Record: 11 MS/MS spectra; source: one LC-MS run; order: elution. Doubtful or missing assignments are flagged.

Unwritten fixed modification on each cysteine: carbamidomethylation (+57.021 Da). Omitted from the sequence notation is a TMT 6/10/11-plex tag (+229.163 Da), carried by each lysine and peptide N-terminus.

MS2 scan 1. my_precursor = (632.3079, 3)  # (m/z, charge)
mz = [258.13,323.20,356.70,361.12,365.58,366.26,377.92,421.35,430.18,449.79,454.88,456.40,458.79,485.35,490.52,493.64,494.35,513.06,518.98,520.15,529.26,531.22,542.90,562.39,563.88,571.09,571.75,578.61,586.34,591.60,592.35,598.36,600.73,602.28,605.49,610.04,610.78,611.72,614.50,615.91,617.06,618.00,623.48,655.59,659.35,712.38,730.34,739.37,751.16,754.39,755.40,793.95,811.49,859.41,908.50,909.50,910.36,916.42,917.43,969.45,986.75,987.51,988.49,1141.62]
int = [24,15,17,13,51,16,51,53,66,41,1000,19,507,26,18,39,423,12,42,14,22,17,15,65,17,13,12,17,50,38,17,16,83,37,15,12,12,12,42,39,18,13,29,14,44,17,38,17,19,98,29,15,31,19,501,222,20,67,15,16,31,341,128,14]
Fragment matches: 529.26 -> y5 | 586.34 -> y6 +G | 754.39 -> y8 +PA | 377.92 -> y8++ | 811.49 -> y9 +G | 908.50 -> y10 +P | 454.88 -> y10++ | 518.98 -> y12++ +GA | 602.28 -> b4 | 659.35 -> b5 +G | 730.34 -> b6 +A | 916.42 -> b8 +Q(deam)G | 458.79 -> b8++ | 987.51 -> b9 +A | 494.35 -> b9++ | 485.35 -> b9-H2O++ | 562.39 -> b11-H2O++ | 755.40 -> y8 iso1 | 909.50 -> y10 iso1 | 917.43 -> b8 iso1 | 988.49 -> b9 iso1
Proposed peptide: DGEAGAQ(deam)GAPGPAGPAGER - almost certain
Modifications: deamidation on Q7; Calculated mass: 1893.9020 Da; Matched intensity: 79%; Neutral mass: 1893.902 Da

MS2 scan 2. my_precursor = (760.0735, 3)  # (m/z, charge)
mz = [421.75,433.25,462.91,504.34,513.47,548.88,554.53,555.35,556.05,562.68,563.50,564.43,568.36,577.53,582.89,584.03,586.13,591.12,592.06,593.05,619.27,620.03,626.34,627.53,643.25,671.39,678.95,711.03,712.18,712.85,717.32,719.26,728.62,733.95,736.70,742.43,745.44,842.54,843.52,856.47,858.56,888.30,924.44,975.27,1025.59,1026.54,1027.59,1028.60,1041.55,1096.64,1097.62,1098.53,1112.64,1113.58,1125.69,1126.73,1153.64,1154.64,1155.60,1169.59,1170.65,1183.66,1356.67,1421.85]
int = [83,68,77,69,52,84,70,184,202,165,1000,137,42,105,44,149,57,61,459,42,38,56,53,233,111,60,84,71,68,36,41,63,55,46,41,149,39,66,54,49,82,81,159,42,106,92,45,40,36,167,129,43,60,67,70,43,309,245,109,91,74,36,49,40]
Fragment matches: 433.25 -> y2 +GK | 504.34 -> y3 +A | 745.44 -> y6 +P(ox)GA | 858.56 -> y7 +P(ox) | 1125.69 -> y10 +PP(ox)G | 563.50 -> y10++ | 592.06 -> y11++ +G | 627.53 -> y12++ +A | 671.39 -> b5 | 1025.59 -> b9 | 1096.64 -> b10 +A | 548.88 -> b10++ | 1153.64 -> b11 +G | 577.53 -> b11++ | 711.03 -> b14++ +PP(ox)G | 888.30 -> b18++ | 568.36 -> b11-H2O++ | 1097.62 -> b10 iso1 | 1126.73 -> y10 iso1 | 1154.64 -> b11 iso1
Proposed peptide: TGP(ox)P(ox)GPSGIAGPP(ox)GP(ox)P(ox)GAAGK - less likely; else TGP(ox)P(ox)GPSGIAGP(ox)P(ox)GPP(ox)GAAGK - less likely
Neutral mass: 2277.199 Da

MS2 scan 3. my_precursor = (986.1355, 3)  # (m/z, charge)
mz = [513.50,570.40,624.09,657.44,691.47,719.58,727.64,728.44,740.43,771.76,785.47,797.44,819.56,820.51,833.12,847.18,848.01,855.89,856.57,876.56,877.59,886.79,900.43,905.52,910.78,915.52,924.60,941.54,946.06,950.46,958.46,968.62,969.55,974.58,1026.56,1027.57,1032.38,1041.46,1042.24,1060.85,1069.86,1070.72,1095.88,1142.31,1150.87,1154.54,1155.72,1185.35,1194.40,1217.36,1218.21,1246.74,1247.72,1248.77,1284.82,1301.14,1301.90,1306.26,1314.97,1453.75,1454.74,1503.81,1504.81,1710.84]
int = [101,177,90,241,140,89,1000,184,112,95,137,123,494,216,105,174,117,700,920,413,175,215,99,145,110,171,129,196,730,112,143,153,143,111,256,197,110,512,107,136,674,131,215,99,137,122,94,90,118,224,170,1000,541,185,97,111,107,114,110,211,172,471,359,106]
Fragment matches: 513.50 -> y5 | 570.40 -> y6 +G | 657.44 -> y7 +S | 728.44 -> y8 +A | 785.47 -> y9 +G | 969.55 -> y11 +PS | 1026.56 -> y12 +G | 1154.54 -> y13 +Q | 1453.75 -> y16 +P(ox)GE | 727.64 -> y16++ | 1710.84 -> y19 +P(ox)GS | 855.89 -> y19++ | 1069.86 -> y24++ | 691.47 -> b5 | 819.56 -> b6 +Q | 876.56 -> b7 +G | 1246.74 -> b11 | 624.09 -> b11++ | 1503.81 -> b14 +P(ox)GS | 1150.87 -> b23++ | 1194.40 -> b24++ +S | 1185.35 -> b24-H2O++ | 820.51 -> b6 iso1 | 877.59 -> b7 iso1 | 1027.57 -> y12 iso1 | 1155.72 -> y13 iso1 | 1247.72 -> b11 iso1 | 1454.74 -> y16 iso1 | 1504.81 -> b14 iso1
Proposed peptide: GFSGLQGP(ox)P(ox)GSP(ox)GSP(ox)GEQGPSGASGPAGP(ox)R - less likely; else GFSGLQGP(ox)P(ox)GSP(ox)GSP(ox)GEQGPSGASGP(ox)AGPR - less likely
Neutral mass: 2955.385 Da

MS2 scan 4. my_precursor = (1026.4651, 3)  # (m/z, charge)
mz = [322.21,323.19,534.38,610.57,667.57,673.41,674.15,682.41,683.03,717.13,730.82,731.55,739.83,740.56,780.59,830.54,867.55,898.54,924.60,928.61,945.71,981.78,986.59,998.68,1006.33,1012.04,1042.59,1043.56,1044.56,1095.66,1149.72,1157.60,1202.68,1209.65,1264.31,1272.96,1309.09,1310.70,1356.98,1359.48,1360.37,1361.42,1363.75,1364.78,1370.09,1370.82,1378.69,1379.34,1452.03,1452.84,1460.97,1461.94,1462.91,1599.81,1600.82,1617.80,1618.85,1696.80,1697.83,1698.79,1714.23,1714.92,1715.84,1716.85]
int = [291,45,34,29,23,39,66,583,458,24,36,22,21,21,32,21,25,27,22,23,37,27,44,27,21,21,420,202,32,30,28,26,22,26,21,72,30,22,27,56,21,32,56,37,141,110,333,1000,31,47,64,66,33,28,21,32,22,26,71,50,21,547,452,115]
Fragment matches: 322.21 -> y2 +FR | 534.38 -> y4 +PD | 610.57 -> y11++ | 1363.75 -> y13 +GS | 682.41 -> y13++ | 739.83 -> y14++ +N(deam) | 1149.72 -> y23++ | 1359.48 -> y27++ | 780.59 -> b5 | 867.55 -> b6 +S | 924.60 -> b7 +G | 1095.66 -> b9 +GN | 1209.65 -> b10 +N | 1310.70 -> b11 +T | 1599.81 -> b14 +TTS | 1714.92 -> b15 +N(deam) | 1378.69 -> b26++ | 1202.68 -> y11-NH3 | 1696.80 -> b15-H2O | 1697.83 -> b15-NH3 | 1370.09 -> b26-H2O++ or b26-NH3++ | 1364.78 -> y13 iso1 | 1600.82 -> b14 iso1 | 1698.79 -> b15-NH3 iso1 | 1715.84 -> b15 iso1
Proposed peptide: MTGFNSGGNNTTTSN(deam)GSPSSNSGRPDFR - highly likely
Modifications: deamidation on N15; Calculated mass: 3076.3744 Da; Matched intensity: 47%; Neutral mass: 3076.373 Da

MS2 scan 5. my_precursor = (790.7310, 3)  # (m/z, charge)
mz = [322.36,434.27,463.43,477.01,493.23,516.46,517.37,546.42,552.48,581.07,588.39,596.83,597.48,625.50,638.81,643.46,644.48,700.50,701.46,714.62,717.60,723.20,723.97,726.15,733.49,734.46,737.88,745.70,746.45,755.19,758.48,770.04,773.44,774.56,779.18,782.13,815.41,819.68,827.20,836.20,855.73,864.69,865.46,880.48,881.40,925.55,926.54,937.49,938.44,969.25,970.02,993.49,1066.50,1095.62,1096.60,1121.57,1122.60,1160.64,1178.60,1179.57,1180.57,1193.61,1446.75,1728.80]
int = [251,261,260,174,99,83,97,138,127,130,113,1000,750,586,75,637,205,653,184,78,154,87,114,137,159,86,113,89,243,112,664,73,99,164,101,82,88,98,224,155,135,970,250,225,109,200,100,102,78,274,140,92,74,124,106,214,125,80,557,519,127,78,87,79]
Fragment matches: 546.42 -> y3 +P(ox)GK | 643.46 -> y4 +P | 322.36 -> y4++ | 700.50 -> y5 +G | 925.55 -> y7 +PQ | 463.43 -> y7++ | 1095.62 -> y9 +P(ox)G | 596.83 -> y10++ +P | 625.50 -> y11++ +G | 717.60 -> y13++ +PS | 819.68 -> y15++ +M(ox)G | 969.25 -> y18++ +P(ox)GE | 434.27 -> b2 +GF | 733.49 -> b5 +P(ox)GE | 880.48 -> b6 +M(ox) | 937.49 -> b7 +G | 1121.57 -> b9 +PS | 1178.60 -> b10 +G | 836.20 -> b15++ | 864.69 -> b16++ +G | 1160.64 -> b10-H2O | 581.07 -> b10-H2O++ | 714.62 -> b13-H2O++ | 644.48 -> y4 iso1 | 701.46 -> y5 iso1 | 734.46 -> b5 iso1 | 881.40 -> b6 iso1 | 926.54 -> y7 iso1 | 938.44 -> b7 iso1 | 1096.60 -> y9 iso1 | 1122.60 -> b9 iso1 | 1179.57 -> b10 iso1
Proposed peptide: GFP(ox)GEM(ox)GPSGPP(ox)GPQGPP(ox)GK - more likely than not
Neutral mass: 2369.171 Da

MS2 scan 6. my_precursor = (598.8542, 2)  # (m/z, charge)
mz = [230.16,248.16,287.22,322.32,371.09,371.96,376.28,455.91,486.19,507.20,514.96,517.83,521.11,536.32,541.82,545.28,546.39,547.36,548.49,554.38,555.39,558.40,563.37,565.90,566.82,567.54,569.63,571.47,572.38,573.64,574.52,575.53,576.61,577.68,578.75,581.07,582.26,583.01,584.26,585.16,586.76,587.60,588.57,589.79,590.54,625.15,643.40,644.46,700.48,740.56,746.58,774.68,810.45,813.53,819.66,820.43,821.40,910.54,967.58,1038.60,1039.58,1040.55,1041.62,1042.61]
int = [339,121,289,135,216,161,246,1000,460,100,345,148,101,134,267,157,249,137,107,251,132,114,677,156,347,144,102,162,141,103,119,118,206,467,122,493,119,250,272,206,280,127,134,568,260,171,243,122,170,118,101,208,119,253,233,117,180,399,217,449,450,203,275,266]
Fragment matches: 376.28 -> y1 +K | 546.39 -> y3 +P(ox)G | 643.40 -> y4 +P | 322.32 -> y4++ | 700.48 -> y5 +G | 813.53 -> y6 +P(ox) | 910.54 -> y7 +P | 455.91 -> y7++ | 287.22 -> b1 +G | 554.38 -> b4 +PP(ox)G | 821.40 -> b7 +PP(ox)G | 536.32 -> b4-H2O | 589.79 -> p-H2O++ | 644.46 -> y4 iso1
Proposed peptide: GPP(ox)GPP(ox)GK - about even
Neutral mass: 1195.694 Da

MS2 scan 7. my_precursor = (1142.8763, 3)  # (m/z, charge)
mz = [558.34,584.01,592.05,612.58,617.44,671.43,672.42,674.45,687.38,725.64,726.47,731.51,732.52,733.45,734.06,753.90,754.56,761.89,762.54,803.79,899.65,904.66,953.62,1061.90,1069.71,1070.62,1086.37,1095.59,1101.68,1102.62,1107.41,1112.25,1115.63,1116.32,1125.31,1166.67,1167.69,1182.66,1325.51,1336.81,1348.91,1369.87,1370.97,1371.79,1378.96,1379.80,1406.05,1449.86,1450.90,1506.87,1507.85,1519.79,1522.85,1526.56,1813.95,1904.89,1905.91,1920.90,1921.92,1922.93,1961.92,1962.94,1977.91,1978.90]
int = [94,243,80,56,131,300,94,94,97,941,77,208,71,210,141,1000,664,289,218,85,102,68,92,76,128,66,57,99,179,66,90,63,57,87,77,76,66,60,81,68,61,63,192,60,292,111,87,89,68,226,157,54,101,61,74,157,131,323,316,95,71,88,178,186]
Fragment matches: none made
Proposed peptide: unassigned
Neutral mass: 3425.607 Da

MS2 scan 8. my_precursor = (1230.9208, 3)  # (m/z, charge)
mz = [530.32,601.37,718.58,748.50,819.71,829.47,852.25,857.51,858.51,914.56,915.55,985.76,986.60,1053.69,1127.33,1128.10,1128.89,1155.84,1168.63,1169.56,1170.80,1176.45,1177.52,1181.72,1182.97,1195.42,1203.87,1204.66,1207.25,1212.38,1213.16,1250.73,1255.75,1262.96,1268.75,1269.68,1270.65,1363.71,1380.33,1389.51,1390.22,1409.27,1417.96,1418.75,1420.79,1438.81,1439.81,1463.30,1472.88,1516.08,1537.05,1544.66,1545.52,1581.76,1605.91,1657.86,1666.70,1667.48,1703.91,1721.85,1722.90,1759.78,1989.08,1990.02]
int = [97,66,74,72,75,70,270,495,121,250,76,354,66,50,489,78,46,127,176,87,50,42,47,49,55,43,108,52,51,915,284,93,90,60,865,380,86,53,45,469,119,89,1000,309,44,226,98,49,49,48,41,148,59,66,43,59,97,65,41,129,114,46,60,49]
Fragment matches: 530.32 -> y5 | 601.37 -> y6 +A | 748.50 -> y7 +F | 1053.69 -> y10 +M(ox)SA | 1168.63 -> y11 +D | 718.58 -> y14++ +PGI | 1605.91 -> y16 +P(ox)G | 852.25 -> y17++ +P | 1759.78 -> y18 +G | 985.76 -> y20++ +PP(ox) | 1127.33 -> y23++ +P(ox)P(ox)G | 1155.84 -> y24++ +G | 1212.38 -> y25++ +P(ox) | 1255.75 -> y26++ +S | 1389.51 -> y29++ +PP(ox)G | 1417.96 -> y30++ +G | 1516.08 -> y32++ +PV | 1544.66 -> y33++ +G | 857.51 -> b7 | 914.56 -> b8 +G | 1181.72 -> b11 +PP(ox)G | 1268.75 -> b12 +S | 1438.81 -> b14 +P(ox)G | 1721.85 -> b17 +P(ox)P(ox)G | 1989.08 -> b20 +PP(ox)G | 1666.70 -> b34++ | 1380.33 -> y29-H2O++ | 1250.73 -> b12-H2O | 1363.71 -> b13-H2O | 1420.79 -> b14-H2O | 1703.91 -> b17-H2O | 1463.30 -> b30-H2O++ | 858.51 -> b7 iso1 | 915.55 -> b8 iso1 | 1169.56 -> y11 iso1 | 1269.68 -> b12 iso1 | 1439.81 -> b14 iso1 | 1722.90 -> b17 iso1 | 1990.02 -> b20 iso1
Proposed peptide: SGETGPVGPP(ox)GSP(ox)GP(ox)P(ox)GPP(ox)GPP(ox)GPGIDM(ox)SAFAGLGQR - about even; else SGETGPVGPP(ox)GSP(ox)GP(ox)P(ox)GPP(ox)GPP(ox)GP(ox)GIDMSAFAGLGQR - less likely
Neutral mass: 3689.741 Da

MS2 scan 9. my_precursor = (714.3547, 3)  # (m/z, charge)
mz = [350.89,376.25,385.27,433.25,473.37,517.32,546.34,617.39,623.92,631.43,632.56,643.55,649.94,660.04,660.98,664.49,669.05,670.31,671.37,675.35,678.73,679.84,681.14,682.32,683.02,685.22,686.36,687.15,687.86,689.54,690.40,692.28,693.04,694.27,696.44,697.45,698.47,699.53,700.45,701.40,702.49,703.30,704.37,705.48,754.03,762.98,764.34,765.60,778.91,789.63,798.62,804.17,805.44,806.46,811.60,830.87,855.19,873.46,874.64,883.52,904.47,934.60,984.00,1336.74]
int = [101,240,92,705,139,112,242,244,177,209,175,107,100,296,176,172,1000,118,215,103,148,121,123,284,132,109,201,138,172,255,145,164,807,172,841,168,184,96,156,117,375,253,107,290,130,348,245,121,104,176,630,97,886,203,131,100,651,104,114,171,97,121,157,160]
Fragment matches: 376.25 -> y3 +NSR | 433.25 -> y4 +G | 546.34 -> y5 +L | 617.39 -> y6 +A | 764.34 -> y7 +M(ox) | 934.60 -> y9 +GL | 1336.74 -> y12 +PW(diox)S | 669.05 -> y12++ | 517.32 -> b3 +SSL | 631.43 -> b4 +N | 805.44 -> b6 +SS | 689.54 -> b11++ | 762.98 -> b12++ +M(ox) | 798.62 -> b13++ +A | 855.19 -> b14++ +L | 883.52 -> b15++ +G | 984.00 -> b17++ +NS | 700.45 -> b5-H2O | 623.92 -> b10-H2O++ | 754.03 -> b12-H2O++ | 789.63 -> b13-H2O++ | 806.46 -> b6 iso1
Proposed peptide: SSLNSSPW(diox)SGLM(ox)ALGNSR - highly likely
Modifications: dioxidation on W8 and oxidation on M12; Calculated mass: 2140.0422 Da; Matched intensity: 48%; Neutral mass: 2140.042 Da

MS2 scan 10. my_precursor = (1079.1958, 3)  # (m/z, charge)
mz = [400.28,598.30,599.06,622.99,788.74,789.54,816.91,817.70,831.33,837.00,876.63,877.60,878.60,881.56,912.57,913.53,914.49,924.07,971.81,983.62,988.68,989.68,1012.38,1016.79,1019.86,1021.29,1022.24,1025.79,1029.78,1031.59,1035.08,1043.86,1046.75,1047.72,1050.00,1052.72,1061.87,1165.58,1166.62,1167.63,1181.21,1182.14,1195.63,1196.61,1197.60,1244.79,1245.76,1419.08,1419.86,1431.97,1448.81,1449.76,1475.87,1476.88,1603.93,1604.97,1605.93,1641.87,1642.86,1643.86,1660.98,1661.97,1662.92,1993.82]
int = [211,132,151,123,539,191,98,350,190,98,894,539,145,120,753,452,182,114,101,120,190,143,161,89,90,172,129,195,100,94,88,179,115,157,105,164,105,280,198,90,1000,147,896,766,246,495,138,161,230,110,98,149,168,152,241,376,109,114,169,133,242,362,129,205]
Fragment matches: 912.57 -> y10 | 1195.63 -> y13 +PGE | 598.30 -> y13++ | 788.74 -> y17++ | 816.91 -> y18++ +G | 1244.79 -> y27++ | 1419.08 -> y31++ | 400.28 -> b2 +GL | 876.63 -> b8 | 1046.75 -> b10 +P(ox)G | 1475.87 -> b14 | 1603.93 -> b15 +Q | 1660.98 -> b16 +G | 831.33 -> b16++ | 1021.29 -> b20++ | 877.60 -> b8 iso1 | 913.53 -> y10 iso1 | 1196.61 -> y13 iso1 | 1476.88 -> b14 iso1
Proposed peptide: GLPGPPGAP(ox)GPQGFQGPPGEPGEPGGSGPMGPR - less likely
Neutral mass: 3234.566 Da

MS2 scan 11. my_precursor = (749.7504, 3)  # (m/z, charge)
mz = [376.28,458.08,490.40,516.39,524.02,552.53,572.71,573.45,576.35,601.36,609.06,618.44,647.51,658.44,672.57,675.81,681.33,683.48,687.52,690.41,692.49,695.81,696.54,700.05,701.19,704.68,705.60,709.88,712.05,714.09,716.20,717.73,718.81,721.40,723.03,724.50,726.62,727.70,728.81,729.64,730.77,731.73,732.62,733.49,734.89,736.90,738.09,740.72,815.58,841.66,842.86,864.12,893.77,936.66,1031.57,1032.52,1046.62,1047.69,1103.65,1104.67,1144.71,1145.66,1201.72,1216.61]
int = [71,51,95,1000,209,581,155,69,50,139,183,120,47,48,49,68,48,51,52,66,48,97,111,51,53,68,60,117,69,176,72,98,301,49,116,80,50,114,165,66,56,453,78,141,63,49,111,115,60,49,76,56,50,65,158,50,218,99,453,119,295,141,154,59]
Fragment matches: 376.28 -> y1 +K | 490.40 -> y2 +N | 618.44 -> y3 +Q | 731.73 -> y4 +I | 1046.62 -> y6 +PW(diox) | 524.02 -> y6++ | 1103.65 -> y7 +G | 552.53 -> y7++ | 609.06 -> y8++ +I | 736.90 -> y11++ +ANA | 576.35 -> b3 +QFA | 647.51 -> b4 +A | 1031.57 -> b8 | 516.39 -> b8++ | 1144.71 -> b9 +I | 572.71 -> b9++ | 1201.72 -> b10 +G | 815.58 -> b13++ +PW(diox)I | 601.36 -> b10++ or y3-NH3 | 732.62 -> y4 iso1 | 1032.52 -> b8 iso1 | 1047.69 -> y6 iso1 | 1104.67 -> y7 iso1 | 1145.66 -> b9 iso1
Proposed peptide: QFAAQANAIGPW(diox)IQNK - highly likely
Modifications: dioxidation on W12; Calculated mass: 2246.2213 Da; Matched intensity: 60%; Neutral mass: 2246.229 Da

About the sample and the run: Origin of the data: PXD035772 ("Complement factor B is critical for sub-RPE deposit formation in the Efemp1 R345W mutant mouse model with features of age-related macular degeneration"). The origin of the sample is Mus musculus. Protein cleavage by trypsin. Instrument and fragmentation method: Orbitrap Fusion Lumos, CID. Fragment masses are of low resolution, good to about 0.5 m/z.